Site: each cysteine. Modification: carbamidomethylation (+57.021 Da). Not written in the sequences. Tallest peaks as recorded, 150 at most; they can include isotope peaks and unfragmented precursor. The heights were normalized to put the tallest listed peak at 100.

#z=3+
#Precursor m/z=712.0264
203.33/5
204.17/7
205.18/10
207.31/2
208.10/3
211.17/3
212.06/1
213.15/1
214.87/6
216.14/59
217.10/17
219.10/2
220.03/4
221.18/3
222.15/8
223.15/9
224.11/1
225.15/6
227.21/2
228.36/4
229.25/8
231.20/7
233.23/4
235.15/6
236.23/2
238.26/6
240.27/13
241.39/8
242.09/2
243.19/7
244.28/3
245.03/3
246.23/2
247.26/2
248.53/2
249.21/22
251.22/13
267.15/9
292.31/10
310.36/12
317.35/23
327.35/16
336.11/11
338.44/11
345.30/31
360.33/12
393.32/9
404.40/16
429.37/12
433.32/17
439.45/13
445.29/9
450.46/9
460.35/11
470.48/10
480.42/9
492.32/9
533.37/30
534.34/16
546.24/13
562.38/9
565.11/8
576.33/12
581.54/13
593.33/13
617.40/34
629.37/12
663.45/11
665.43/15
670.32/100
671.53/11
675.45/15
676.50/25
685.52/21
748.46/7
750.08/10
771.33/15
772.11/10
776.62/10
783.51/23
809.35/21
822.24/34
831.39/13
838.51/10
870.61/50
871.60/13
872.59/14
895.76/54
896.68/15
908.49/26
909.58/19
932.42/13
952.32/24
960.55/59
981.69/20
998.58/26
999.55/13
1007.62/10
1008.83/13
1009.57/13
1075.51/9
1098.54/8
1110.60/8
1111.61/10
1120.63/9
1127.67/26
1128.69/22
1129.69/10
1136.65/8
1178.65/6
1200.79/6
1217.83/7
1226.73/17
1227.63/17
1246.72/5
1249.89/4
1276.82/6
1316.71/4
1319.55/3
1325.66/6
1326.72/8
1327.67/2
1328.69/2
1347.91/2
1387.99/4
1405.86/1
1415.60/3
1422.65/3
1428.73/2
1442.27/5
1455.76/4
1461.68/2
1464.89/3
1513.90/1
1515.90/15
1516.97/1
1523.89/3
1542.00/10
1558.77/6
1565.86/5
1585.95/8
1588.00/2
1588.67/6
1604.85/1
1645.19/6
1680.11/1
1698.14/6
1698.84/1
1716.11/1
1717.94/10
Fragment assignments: 204.17 [y2], 317.35 [y3], 404.40 [y4], 533.37 [y5], 670.32 [y6], 783.51 [y7], 870.61 [y8], 998.58 [y9], 1127.67 [y10], 1226.73 [y11], 1325.66 [y12], 771.33 [y14++], 822.24 [y15++], 895.76 [y16++], 216.14 [b2], 345.30 [b3], 492.32 [b4], 593.33 [b5], 809.35 [b7], 908.49 [b8], 1007.62 [b9], 1136.65 [b10], 676.50 [b12++], 1464.89 [b13], 1110.60 [y10-NH3], 576.33 [b5-NH3], 1246.72 [b11-H2O], 871.60 [y8 isotope], 999.55 [y9 isotope], 1128.69 [y10 isotope]
Putative peptide: SKEFTSEVVEQSIHESIGK (99%)
Modifications: none; Monoisotopic mass: 2133.0590 Da; Precursor error: -0.8 ppm; Cleavages seen: 15 of 18; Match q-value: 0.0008; Organism: Gallus gallus; Order not fixed by the main ion series: S1-K2, S6-E7, G18-K19

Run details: The sample comes from Gallus gallus. The protease used was trypsin. MS used: LTQ Orbitrap Velos. Fragment tolerance: 0.5 m/z.